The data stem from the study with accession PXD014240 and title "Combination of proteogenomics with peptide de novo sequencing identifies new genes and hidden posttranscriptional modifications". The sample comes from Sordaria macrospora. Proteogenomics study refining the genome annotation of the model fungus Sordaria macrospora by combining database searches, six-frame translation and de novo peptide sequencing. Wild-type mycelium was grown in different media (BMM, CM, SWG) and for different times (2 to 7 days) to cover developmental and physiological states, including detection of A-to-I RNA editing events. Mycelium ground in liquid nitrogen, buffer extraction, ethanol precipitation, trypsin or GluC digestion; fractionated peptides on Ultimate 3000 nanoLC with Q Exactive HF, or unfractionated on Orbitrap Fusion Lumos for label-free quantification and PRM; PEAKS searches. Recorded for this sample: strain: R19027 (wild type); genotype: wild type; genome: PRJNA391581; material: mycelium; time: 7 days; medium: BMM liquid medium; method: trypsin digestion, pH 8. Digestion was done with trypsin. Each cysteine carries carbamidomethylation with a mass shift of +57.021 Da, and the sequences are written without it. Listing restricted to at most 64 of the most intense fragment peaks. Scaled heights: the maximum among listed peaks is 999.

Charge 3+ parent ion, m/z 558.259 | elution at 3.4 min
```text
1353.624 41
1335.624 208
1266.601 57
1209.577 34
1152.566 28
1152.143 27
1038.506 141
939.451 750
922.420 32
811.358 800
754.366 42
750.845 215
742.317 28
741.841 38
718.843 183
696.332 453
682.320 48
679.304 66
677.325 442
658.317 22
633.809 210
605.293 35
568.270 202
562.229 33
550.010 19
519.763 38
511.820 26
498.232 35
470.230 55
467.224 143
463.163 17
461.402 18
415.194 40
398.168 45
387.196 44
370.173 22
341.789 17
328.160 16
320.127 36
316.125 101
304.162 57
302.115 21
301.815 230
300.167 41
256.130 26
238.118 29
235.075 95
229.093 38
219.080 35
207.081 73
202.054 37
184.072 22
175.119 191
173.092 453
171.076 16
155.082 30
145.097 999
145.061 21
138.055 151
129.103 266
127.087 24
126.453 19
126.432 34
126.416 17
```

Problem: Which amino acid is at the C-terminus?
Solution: Arginine, i.e. R.

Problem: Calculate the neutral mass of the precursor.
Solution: It is 1671.755 Da, since (m/z − 1.00728) × 3 gives that value.

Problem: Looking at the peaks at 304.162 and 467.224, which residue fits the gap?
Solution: The peaks are 163.062 apart, matching tyrosine (Y) with residue mass 163.063.

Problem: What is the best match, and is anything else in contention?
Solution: TAM(+15.99)SGGNVKDQTYER
Reliability: confident, 99%

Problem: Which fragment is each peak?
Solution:
- a2, 145.097
- y6, 811.358
- y7, 939.451
- y5, 696.332
- b2, 173.092
- y12++, 677.325
- y13++, 750.845
- y11++, 633.809
- y12-H2O, 1335.624
- y4, 568.270
- y1, 175.119
- y13-CH4SO++, 718.843
- y3, 467.224
- y8, 1038.506
- internal-SGGN, 316.125
- internal-M(+15.99)S, 235.075
- internal-M(+15.99)S-CO, 207.081
- y5-NH3, 679.304
- y2, 304.162
- y11, 1266.601
- y7++, 470.230
- y12, 1353.624
- y8++, 519.763
- y13-H2O++, 741.841
- internal-GGN, 229.093
- b3, 320.127
- y10++, 605.293
- internal-AM(+15.99), 219.080
- y10, 1209.577
- y7-NH3, 922.420
- b2-H2O, 155.082
- y13-NH3++, 742.317
- y9, 1152.566
- b3-CH4SO, 256.130
- b3-H2O, 302.115
- internal-SG, 145.061
- internal-GGNV, 328.160

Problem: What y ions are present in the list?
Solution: y1, y2, y3, y4, y5, y6, y7, y8, y9, y10, y11, y12 and y13.

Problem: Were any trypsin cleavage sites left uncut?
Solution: After K9; 1 in total.